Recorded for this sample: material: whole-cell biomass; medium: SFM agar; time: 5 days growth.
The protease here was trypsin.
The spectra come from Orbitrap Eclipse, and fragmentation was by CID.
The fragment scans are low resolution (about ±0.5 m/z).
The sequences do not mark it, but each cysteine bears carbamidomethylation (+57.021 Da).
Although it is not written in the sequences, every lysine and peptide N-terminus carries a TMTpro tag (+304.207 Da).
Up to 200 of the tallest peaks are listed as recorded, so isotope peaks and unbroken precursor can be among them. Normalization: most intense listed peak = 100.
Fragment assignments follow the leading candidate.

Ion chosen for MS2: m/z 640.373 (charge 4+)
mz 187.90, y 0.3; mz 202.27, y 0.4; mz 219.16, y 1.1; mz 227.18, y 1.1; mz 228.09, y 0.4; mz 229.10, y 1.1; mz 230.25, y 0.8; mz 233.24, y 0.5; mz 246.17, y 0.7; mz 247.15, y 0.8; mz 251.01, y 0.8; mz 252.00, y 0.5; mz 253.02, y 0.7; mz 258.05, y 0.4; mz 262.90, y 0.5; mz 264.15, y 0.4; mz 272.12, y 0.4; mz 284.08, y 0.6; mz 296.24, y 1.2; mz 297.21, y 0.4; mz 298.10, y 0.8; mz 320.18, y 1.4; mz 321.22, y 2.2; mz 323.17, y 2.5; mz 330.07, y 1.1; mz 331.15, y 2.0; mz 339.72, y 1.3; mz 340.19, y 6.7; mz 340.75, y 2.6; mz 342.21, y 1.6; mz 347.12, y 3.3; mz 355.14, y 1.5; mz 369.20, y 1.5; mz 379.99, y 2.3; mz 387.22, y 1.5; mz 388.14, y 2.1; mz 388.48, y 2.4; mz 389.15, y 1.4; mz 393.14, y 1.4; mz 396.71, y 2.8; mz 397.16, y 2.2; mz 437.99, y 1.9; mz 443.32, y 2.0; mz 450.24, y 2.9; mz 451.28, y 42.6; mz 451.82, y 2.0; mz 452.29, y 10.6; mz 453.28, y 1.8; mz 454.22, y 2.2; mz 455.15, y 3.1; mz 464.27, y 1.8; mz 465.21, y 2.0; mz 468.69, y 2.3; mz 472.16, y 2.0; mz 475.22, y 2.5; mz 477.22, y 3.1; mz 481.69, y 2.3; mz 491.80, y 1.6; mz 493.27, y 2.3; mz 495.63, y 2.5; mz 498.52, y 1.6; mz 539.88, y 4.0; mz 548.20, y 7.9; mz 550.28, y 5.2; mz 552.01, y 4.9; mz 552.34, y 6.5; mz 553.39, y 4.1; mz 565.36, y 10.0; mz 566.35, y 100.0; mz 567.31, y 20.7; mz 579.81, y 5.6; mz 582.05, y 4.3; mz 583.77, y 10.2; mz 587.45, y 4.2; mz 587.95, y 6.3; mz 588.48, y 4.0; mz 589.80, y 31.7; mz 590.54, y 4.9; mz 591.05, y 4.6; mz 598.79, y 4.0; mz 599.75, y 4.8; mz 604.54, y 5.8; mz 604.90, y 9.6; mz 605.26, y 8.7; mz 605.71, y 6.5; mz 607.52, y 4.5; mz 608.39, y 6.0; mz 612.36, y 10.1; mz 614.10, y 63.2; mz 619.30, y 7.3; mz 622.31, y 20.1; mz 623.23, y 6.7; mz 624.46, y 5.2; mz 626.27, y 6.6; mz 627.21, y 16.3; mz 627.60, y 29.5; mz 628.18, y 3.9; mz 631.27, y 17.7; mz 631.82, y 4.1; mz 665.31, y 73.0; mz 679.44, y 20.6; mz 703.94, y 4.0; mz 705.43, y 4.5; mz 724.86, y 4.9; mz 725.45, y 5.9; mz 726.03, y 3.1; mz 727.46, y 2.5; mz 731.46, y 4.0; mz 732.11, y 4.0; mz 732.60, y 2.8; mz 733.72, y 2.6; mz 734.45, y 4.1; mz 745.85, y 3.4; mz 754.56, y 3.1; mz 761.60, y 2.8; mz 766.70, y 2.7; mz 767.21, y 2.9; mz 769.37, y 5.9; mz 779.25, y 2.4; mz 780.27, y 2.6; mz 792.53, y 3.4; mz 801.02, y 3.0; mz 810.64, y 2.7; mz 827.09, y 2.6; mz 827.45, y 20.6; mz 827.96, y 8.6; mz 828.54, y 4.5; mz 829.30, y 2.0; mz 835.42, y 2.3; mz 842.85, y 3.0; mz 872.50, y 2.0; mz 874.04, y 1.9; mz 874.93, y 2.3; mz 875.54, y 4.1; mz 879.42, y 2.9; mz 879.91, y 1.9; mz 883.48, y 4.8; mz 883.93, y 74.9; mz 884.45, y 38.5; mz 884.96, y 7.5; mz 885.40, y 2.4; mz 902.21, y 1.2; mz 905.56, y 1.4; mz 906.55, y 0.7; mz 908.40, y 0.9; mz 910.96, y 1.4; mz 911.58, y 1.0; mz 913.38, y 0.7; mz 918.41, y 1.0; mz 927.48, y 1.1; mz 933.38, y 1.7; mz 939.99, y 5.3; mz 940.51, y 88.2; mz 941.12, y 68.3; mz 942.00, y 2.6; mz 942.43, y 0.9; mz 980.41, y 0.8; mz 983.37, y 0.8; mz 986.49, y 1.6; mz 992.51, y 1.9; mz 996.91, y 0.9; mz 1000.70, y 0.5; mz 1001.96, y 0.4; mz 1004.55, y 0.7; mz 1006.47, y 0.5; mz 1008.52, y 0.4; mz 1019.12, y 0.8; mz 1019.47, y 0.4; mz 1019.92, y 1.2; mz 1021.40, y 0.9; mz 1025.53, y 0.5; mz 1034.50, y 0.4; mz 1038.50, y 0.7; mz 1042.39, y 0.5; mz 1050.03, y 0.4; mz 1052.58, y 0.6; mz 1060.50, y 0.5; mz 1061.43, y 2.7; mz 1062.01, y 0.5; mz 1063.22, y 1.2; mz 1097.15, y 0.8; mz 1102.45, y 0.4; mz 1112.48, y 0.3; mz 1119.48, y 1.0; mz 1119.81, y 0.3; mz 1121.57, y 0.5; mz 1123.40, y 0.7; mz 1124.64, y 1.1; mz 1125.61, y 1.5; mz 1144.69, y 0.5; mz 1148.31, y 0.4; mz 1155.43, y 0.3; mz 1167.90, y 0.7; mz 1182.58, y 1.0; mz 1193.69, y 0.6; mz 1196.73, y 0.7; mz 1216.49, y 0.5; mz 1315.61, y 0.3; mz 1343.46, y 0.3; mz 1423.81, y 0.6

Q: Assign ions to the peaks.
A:
y2 566.35
b15++ 940.51
b14++ 883.93
y1 451.28
y2 isotope 567.31
y3 679.44
b13++ 827.45
a4 605.26
b6 875.54
y4 792.53

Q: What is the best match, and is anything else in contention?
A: {"SIAGELLENGHEVLLIDK": 0.98}

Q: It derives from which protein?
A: TrkA family potassium uptake protein (J4032_09535, A0ABY3WHW6), residues 14 to 31; number of other genes with the same peptide: 1.

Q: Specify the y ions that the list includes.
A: y1, y2, y3 and y4.

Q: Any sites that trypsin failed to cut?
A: The peptide contains none.